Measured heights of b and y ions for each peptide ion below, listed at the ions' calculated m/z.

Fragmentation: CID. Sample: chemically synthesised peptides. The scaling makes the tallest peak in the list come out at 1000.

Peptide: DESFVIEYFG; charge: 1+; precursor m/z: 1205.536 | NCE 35
578.246;30 [b5]
628.298;30 [y5]
691.330;60 [b6]
727.366;10 [y6]
820.372;110 [b7]
983.436;580 [b8]
1130.504;1000 [b9]

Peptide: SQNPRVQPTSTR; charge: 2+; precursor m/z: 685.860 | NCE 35
216.098;129 [b2]
276.167;47 [y2]
330.141;71 [b3]
345.182;24 [y6++]
363.199;59 [y3]
464.246;118 [y4]
472.767;35 [y8++]
504.765;35 [b9++]
521.294;1000 [y9++]
548.281;59 [b10++]
561.299;800 [y5]
578.315;224 [y10++]
583.295;247 [b5]
642.344;82 [y11++]
689.358;59 [y6]
788.426;447 [y7]
810.422;941 [b7]
907.474;24 [b8]
1008.522;177 [b9]
1041.580;35 [y9]
1095.554;153 [b10]
1196.602;259 [b11]

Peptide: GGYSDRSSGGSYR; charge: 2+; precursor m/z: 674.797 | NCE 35
278.114;20 [b3]
338.182;50 [y2]
365.146;30 [b4]
405.672;10 [b8++]
425.214;30 [y3]
434.183;20 [b9++]
435.215;1000 [y8++]
480.173;20 [b5]
482.236;60 [y4]
492.728;70 [y9++]
506.210;20 [b11++]
536.244;20 [y10++]
539.257;150 [y5]
617.776;50 [y11++]
626.289;390 [y6]
636.274;110 [b6]
646.287;20 [y12++]
713.321;260 [y7]
723.306;100 [b7]
810.338;80 [b8]
867.359;50 [b9]
869.422;20 [y8]
924.381;140 [b10]
984.449;10 [y9]
1011.413;180 [b11]
1174.476;260 [b12]

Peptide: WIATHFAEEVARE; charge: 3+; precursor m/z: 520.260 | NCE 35
237.637;30 [y4++]
300.171;140 [b2]
302.158;10 [y5++]
304.162;50 [y2]
366.680;20 [y6++]
371.208;30 [b3]
375.199;210 [y3]
378.695;20 [b6++]
402.198;20 [y7++]
414.214;40 [b7++]
472.255;20 [b4]
474.267;140 [y4]
475.733;80 [y8++]
478.735;60 [b8++]
543.256;80 [b9++]
544.262;80 [y9++]
592.790;100 [b10++]
594.786;130 [y10++]
603.310;140 [y5]
609.314;160 [b5]
628.309;60 [b11++]
630.304;1000 [y11++]
686.846;190 [y12++]
706.359;170 [b12++]
732.352;80 [y6]
803.389;60 [y7]
827.420;10 [b7]
950.458;30 [y8]
956.462;20 [b8]
1085.505;10 [b9]

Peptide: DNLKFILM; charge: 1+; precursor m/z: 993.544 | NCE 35
343.161;60 [b3]
471.256;70 [b4]
523.295;10 [y4]
618.325;230 [b5]
651.390;50 [y5]
731.409;740 [b6]
764.474;50 [y6]
844.493;1000 [b7]
878.517;130 [y7]

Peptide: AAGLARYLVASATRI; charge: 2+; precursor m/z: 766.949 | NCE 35
540.325;400 [b6]
547.320;400 [y5]
618.357;600 [y6]
701.402;1000 [b14++]
717.425;600 [y7]
816.473;400 [b8]
830.509;400 [y8]
915.541;800 [b9]
986.578;600 [b10]
993.573;1000 [y9]
1073.610;400 [b11]
1144.647;400 [b12]
1245.695;200 [b13]

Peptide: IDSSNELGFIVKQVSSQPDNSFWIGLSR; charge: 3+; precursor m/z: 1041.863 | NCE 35
375.235;10 [y3]
432.257;130 [y4]
545.341;70 [y5]
646.268;250 [b6]
652.348;10 [b12++]
710.354;40 [y12++]
716.378;40 [b13++]
731.420;140 [y6]
753.870;30 [y13++]
759.352;40 [b7]
765.912;60 [b14++]
797.386;30 [y14++]
809.428;30 [b15++]
816.373;20 [b8]
846.921;20 [y15++]
852.944;40 [b16++]
878.488;100 [y7]
910.950;40 [y16++]
916.973;380 [b17++]
963.442;60 [b9]
965.520;90 [y8]
974.997;220 [y17++]
1023.013;60 [b19++]
1024.532;140 [y18++]
1076.526;50 [b10]
1079.563;80 [y9]
1081.074;120 [y19++]
1123.550;40 [b21++]
1154.608;60 [y20++]
1175.594;70 [b11]
1183.119;240 [y21++]
1194.590;50 [y10]
1197.085;40 [b22++]
1239.661;140 [y22++]
1290.124;40 [b23++]
1291.643;1000 [y11]
1303.689;60 [b12]
1304.182;60 [y23++]
1346.666;90 [b24++]
1361.203;30 [y24++]
1375.177;20 [b25++]
1404.719;30 [y25++]
1419.702;50 [y12]
1431.748;70 [b13]
1448.235;60 [y26++]
1475.235;20 [b27++]
1505.749;10 [y27++]
1506.734;70 [y13]
1530.816;70 [b14]
1593.766;90 [y14]
1617.848;40 [b15]
1704.880;20 [b16]
1832.939;70 [b17]

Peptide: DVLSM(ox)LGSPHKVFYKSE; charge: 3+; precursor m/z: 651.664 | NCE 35
215.103;80 [b2]
235.092;20 [y2]
328.187;80 [b3]
363.187;30 [y3]
415.219;30 [b4]
450.745;50 [y7++]
519.274;50 [y8++]
526.251;60 [y4]
527.255;30 [b10++]
562.254;40 [b5]
567.801;80 [y9++]
591.303;40 [b11++]
611.317;230 [y10++]
639.828;390 [y11++]
640.837;110 [b12++]
673.319;90 [y5]
675.338;30 [b6]
696.370;150 [y12++]
714.371;70 [b13++]
732.360;120 [b7]
769.887;250 [y13++]
772.388;80 [y6]
795.903;20 [b14++]
813.403;920 [y14++]
819.392;40 [b8]
859.950;100 [b15++]
869.945;1000 [y15++]
900.483;40 [y7]
903.466;70 [b16++]
916.444;20 [b9]
1053.503;20 [b10]

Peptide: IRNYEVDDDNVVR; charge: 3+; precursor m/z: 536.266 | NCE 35
175.119;170 [y1]
187.132;10 [y3++]
244.153;30 [y4++]
270.192;50 [b2]
274.187;560 [y2]
301.666;40 [y5++]
338.674;430 [b5++]
359.180;130 [y6++]
373.256;230 [y3]
384.235;70 [b3]
388.208;990 [b6++]
416.693;690 [y7++]
445.722;870 [b7++]
466.228;670 [y8++]
487.299;370 [y4]
503.235;790 [b8++]
530.749;20 [y9++]
547.299;140 [b4]
560.749;230 [b9++]
602.326;370 [y5]
612.281;340 [y10++]
617.770;410 [b10++]
667.305;830 [b11++]
669.302;80 [y11++]
676.341;920 [b5]
716.839;360 [b12++]
717.353;970 [y6]
747.353;80 [y12++]
775.410;530 [b6]
832.380;1000 [y7]
890.437;120 [b7]
931.448;170 [y8]
1005.464;30 [b8]

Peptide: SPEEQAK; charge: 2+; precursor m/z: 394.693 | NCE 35
147.113;40 [y1]
185.092;140 [b2]
218.150;50 [y2]
302.650;20 [y5++]
314.135;50 [b3]
346.208;40 [y3]
351.177;1000 [y6++]
443.177;20 [b4]
475.251;150 [y4]
571.236;20 [b5]
604.294;490 [y5]
642.273;40 [b6]
701.346;40 [y6]

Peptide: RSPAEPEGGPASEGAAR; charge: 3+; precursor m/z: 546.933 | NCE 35
175.119;20 [y1]
244.140;20 [b2]
246.156;80 [y2]
271.140;20 [b5++]
295.648;30 [y6++]
317.193;50 [y3]
319.666;30 [b6++]
341.193;40 [b3]
374.215;480 [y4]
379.693;1000 [y8++]
384.188;110 [b7++]
408.204;430 [y9++]
412.230;230 [b4]
436.715;440 [y10++]
441.209;950 [b9++]
489.736;60 [b10++]
503.257;330 [y5]
525.254;780 [b11++]
541.273;680 [b5]
568.770;400 [b12++]
590.289;440 [y6]
614.284;40 [y13++]
633.291;550 [b13++]
661.326;120 [y7]
697.321;220 [b15++]
698.329;70 [y15++]
732.839;100 [b16++]
741.845;20 [y16++]
758.379;540 [y8]
767.368;280 [b7]
815.401;110 [y9]
824.390;180 [b8]
872.422;260 [y10]
881.411;490 [b9]
1001.465;30 [y11]
1049.501;40 [b11]
1098.517;10 [y12]